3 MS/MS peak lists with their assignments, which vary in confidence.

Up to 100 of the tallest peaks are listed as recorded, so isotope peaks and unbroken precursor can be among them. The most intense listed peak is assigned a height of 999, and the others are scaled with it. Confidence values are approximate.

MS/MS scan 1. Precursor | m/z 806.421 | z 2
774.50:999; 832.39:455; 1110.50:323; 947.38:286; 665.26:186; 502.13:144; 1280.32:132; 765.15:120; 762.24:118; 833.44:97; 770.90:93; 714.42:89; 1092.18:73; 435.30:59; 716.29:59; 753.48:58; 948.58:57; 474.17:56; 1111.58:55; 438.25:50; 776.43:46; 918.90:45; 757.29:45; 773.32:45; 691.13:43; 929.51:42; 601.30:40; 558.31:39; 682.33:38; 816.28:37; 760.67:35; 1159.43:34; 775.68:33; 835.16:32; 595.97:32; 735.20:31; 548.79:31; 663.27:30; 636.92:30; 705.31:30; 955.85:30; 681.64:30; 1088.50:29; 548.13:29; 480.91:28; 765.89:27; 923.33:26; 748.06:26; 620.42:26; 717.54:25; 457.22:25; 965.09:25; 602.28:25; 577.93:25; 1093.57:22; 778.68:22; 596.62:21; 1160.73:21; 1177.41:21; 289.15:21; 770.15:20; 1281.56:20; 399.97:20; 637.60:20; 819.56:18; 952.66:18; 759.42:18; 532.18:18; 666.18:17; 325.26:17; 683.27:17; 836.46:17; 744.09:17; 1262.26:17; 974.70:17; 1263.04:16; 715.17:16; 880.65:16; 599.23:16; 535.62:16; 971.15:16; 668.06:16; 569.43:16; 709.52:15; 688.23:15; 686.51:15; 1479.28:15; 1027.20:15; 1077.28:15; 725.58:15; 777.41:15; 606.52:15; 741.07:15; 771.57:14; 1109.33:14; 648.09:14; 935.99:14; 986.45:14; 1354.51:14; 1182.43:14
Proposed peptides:
1. ALM(+15.99)GLYNGQ(+0.98)VLC(+57.02)KK	0.75
2. ALM(+15.99)GLYN(+0.98)GQVLC(+57.02)KK	0.20
Assignments for the leading candidate:
* 1110.50 = y9
* 947.38 = y8 or b9-H2O
* 665.26 = b6
* 502.13 = b5
* 1280.32 = y11
* 762.24 = b7-NH3
* 770.90 = y13^2+
* 714.42 = y12^2+
* 435.30 = y3
* 1111.58 = y9 iso1
* 776.43 = y6
* 816.28 = y7-NH3
* 1159.43 = b11-H2O
* 548.13 = y4
* 1093.57 = y9-NH3
* 1177.41 = b11
* 666.18 = b6 iso1
* 777.41 = y6 iso1

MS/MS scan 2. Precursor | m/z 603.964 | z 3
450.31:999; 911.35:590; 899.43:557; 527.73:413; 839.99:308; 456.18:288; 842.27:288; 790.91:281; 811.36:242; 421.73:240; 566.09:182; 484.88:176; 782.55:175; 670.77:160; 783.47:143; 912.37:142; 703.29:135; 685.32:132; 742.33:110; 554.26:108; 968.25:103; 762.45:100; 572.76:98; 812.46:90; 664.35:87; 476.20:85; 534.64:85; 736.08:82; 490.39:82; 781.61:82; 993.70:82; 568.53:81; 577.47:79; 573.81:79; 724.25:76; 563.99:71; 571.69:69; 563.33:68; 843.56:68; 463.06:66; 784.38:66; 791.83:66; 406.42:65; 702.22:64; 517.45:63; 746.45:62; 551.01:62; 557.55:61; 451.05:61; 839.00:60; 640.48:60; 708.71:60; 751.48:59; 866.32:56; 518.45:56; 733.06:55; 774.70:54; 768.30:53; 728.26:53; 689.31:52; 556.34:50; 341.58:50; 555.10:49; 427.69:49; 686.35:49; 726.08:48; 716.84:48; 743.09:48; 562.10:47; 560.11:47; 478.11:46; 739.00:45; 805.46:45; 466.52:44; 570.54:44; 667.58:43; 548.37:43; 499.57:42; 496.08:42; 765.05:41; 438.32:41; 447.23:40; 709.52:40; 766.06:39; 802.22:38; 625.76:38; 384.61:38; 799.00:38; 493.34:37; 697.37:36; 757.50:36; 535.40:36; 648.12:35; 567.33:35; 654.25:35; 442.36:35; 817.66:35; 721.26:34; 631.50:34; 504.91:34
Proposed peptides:
1. GGDPTKEPEPVVH(+57.02)YDI	0.55
2. GGDPTKEPEPVVHYD(+57.02)I	0.15
3. none of these	0.30
Assignments for the leading candidate:
* 450.31 = y7^2+
* 911.35 = b9
* 899.43 = y7
* 527.73 = y13^3+
* 839.99 = b15^2+
* 456.18 = b9^2+
* 790.91 = y13^2+
* 566.09 = y14^3+
* 782.55 = b14^2+
* 912.37 = b9 iso1
* 703.29 = y5
* 685.32 = b7
* 742.33 = y12^2+
* 554.26 = b11^2+ or y9-H2O^2+
* 556.34 = b6
* 686.35 = b7 iso1

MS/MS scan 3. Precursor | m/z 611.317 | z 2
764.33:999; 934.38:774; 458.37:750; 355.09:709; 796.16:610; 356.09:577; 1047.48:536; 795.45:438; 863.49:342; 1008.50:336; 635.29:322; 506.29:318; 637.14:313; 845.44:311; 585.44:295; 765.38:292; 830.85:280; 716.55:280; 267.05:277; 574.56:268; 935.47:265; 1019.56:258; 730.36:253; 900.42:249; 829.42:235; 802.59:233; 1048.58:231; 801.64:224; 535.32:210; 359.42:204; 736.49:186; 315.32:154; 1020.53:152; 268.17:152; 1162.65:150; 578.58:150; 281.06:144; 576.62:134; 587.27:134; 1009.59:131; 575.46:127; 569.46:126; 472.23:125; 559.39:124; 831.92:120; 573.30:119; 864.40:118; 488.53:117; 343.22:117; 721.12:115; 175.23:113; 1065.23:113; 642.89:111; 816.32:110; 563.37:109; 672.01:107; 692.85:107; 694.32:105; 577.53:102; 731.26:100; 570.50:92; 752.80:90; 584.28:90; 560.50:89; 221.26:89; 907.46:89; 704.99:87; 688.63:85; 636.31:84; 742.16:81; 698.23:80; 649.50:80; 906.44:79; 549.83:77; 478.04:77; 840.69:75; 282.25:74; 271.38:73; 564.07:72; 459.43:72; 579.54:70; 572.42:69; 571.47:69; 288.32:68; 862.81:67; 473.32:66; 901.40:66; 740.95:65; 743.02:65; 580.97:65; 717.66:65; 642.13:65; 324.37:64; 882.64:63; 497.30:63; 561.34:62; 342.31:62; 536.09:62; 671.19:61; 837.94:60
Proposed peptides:
1. (+57.02)-RYEEEVALR	0.60
2. none of these	0.40
Assignments:
* 764.33 = b5
* 934.38 = b7
* 458.37 = y4
* 1047.48 = b8
* 863.49 = b6
* 1008.50 = y8
* 635.29 = b4
* 506.29 = b3
* 845.44 = y7
* 765.38 = b5 iso1
* 716.55 = y6
* 935.47 = b7 iso1
* 1019.56 = a8
* 1048.58 = b8 iso1
* 587.27 = y5
* 1009.59 = y8 iso1
* 864.40 = b6 iso1
* 175.23 = y1
* 636.31 = b4 iso1
* 906.44 = a7
* 459.43 = y4 iso1
* 288.32 = y2
* 717.66 = y6 iso1
* 342.31 = y3-NH3

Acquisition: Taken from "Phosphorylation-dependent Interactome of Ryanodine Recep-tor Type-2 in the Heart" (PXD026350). This one is from Mus musculus. Sample details: material: heart ventricle lysate. Digested with trypsin. Data were collected with CID fragmentation on LTQ Orbitrap Discovery. Fragments were measured at unit resolution, so match them within 0.5 m/z.